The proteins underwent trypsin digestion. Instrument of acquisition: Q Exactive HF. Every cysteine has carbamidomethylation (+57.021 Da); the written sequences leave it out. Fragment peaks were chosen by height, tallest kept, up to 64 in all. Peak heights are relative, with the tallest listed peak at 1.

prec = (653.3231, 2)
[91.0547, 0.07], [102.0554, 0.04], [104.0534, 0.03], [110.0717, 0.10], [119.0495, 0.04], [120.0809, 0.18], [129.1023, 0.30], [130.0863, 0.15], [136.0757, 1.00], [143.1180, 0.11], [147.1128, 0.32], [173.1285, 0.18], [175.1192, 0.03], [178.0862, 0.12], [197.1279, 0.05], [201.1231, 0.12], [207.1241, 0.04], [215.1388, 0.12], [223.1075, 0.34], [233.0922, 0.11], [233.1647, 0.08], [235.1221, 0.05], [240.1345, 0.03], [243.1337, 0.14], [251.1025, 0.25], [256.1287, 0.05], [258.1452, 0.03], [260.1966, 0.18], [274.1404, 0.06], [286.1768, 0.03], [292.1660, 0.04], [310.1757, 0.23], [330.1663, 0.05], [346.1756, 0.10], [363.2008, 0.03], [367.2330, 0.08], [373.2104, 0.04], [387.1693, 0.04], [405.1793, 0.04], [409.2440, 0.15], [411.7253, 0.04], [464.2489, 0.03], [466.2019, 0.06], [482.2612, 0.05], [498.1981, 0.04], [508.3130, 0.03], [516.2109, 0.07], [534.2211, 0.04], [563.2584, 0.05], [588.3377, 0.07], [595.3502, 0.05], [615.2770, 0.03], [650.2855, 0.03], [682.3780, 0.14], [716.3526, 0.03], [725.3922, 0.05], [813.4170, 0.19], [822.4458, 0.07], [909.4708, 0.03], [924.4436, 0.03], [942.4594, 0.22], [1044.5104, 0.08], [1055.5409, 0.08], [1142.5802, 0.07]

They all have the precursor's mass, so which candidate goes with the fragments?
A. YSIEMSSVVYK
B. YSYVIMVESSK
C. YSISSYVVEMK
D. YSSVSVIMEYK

Option: A; peptide: YSIEMSSVVYK. Counting the matched b and y ions gives 11 for A, 4 for B, 5 for C and 5 for D.

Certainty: 0.99
Annotation: 102.0554 [imm E]; 104.0534 [imm M]; 129.1023 [y1-H2O]; 130.0863 [y1-NH3]; 136.0757 [imm Y]; 147.1128 [y1]; 173.1285 [SI-CO internal]; 201.1231 [SI internal]; 215.1388 [IE-CO internal]; 223.1075 [a2]; 233.0922 [b2-H2O]; 243.1337 [IE internal]; 251.1025 [b2]; 256.1287 [SSV-H2O internal]; 274.1404 [SSV internal]; 286.1768 [SVV internal]; 292.1660 [y2-H2O]; 310.1757 [y2]; 330.1663 [SIE internal]; 346.1756 [b3-H2O]; 373.2104 [SSVV internal]; 405.1793 [MSSV internal]; 409.2440 [y3]; 508.3130 [y4]; 595.3502 [y5]; 682.3780 [y6]; 813.4170 [y7]; 924.4436 [y8-H2O]; 942.4594 [y8]; 1055.5409 [y9]; 1142.5802 [y10]